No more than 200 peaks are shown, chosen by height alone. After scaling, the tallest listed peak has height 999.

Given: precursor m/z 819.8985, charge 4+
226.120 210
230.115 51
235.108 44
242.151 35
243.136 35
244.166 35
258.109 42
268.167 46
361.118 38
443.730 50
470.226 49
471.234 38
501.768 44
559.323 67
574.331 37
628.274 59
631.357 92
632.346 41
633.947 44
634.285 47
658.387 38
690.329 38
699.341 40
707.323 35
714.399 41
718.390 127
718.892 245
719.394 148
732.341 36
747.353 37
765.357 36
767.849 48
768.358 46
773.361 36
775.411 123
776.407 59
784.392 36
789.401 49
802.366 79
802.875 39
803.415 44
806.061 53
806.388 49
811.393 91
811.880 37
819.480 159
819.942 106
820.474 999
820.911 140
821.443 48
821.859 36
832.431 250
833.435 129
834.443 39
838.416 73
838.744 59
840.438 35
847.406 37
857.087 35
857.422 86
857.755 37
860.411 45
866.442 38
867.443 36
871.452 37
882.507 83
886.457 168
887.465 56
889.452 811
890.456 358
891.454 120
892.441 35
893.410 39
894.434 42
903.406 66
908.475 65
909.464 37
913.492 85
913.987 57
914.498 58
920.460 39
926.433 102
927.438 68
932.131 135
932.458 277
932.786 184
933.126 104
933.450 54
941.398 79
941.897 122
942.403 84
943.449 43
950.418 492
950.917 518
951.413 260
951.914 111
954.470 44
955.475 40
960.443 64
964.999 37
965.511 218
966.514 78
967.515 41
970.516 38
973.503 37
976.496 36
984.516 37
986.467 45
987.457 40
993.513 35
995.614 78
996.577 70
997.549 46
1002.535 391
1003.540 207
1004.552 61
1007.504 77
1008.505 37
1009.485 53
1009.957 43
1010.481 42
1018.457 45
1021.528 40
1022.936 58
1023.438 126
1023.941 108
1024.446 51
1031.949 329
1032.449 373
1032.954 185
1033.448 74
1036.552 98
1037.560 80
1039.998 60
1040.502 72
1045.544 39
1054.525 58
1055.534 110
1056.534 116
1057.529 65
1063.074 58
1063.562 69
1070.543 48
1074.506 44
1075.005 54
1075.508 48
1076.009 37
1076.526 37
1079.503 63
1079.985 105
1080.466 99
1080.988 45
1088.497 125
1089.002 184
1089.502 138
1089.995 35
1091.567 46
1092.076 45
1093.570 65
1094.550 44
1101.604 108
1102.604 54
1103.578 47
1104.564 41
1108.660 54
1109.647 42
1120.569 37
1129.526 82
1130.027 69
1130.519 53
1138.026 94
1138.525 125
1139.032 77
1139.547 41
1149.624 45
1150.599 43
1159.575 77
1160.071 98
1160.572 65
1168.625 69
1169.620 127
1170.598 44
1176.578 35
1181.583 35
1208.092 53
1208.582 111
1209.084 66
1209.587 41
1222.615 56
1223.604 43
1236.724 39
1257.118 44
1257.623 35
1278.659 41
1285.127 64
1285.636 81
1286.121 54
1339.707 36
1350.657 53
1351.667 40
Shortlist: {"QEPQPQGPPPAAGAVASYDYLVIGGGSGGLASAR, carrying a calcium ion in place of two protons (+37.947 Da) at an undetermined site": 0.40}
Interpreted peaks:
- 230.115: a2
- 242.151: internal AVA
- 258.109: b2
- 501.768: y12^2
- 574.331: y6
- 631.357: y7
- 690.329: b6-18
- 718.390: y8
- 747.353: b7-18
- 765.357: b7
- 775.411: y9
- 832.431: y10
- 833.435: y10 iso1
- 834.443: y10 iso2
- 847.406: y17^2
- 871.452: y11-18
- 889.452: y11
- 890.456: y11 iso1
- 891.454: y11 iso2
- 926.433: y19^2
- 984.516: y12-18
- 1002.535: y12
- 1003.540: y12 iso1
- 1004.552: y12 iso2
- 1039.998: y22^2
- 1040.502: y22^2 iso1
- 1101.604: y13
- 1102.604: y13 iso1
- 1159.575: y25^2
- 1160.071: y25^2 iso1
- 1160.572: y25^2 iso2
- 1208.092: y26^2
- 1285.127: y28^2
- 1285.636: y28^2 iso1

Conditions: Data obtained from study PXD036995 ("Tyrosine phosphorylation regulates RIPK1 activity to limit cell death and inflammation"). organism=Homo sapiens. Recorded for this sample: strain: HEK293T; material: cells; genotype: overexpression of Flag-tagged human RIPK1; treatment: anti-Flag pull-down of Flag-RIPK1; extract: anti-Flag immunoprecipitate, in-gel tryptic digest. The digestion used trypsin. How were the spectra acquired? On Orbitrap Fusion, using HCD.